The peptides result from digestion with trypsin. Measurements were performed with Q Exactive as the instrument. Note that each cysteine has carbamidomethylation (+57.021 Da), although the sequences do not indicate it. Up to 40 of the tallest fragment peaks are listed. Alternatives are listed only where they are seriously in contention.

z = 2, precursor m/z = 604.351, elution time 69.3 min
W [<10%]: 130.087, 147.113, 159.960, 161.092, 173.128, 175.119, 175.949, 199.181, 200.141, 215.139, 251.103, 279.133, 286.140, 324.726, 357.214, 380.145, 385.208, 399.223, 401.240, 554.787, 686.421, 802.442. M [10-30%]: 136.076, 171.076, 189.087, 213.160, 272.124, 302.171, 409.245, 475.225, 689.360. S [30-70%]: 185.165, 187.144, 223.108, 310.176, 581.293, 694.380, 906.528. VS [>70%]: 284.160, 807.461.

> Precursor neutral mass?
Neutral mass = 2 × (m/z − 1.00728) = 1206.687 Da.

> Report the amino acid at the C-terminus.
The residue is lysine (K).

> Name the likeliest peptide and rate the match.
STLVLIGDVYK [high, 99%]

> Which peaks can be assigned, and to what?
{"130.087": "y1-NH3", "136.076": "immonium Y", "147.113": "y1", "161.092": "a2", "171.076": "b2-H2O", "185.165": "int(LV-CO)", "187.144": "int(TL-CO)", "189.087": "b2", "213.160": "int(LV)", "215.139": "int(TL)", "272.124": "int(GDV)", "284.160": "b3-H2O", "286.140": "int(IGD)", "302.171": "b3", "310.176": "y2", "385.208": "int(IGDV)", "399.223": "int(LIGD)", "401.240": "b4", "409.245": "y3", "581.293": "y5", "694.380": "y6", "807.461": "y7", "906.528": "y8"}

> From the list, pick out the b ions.
b2, b3 and b4.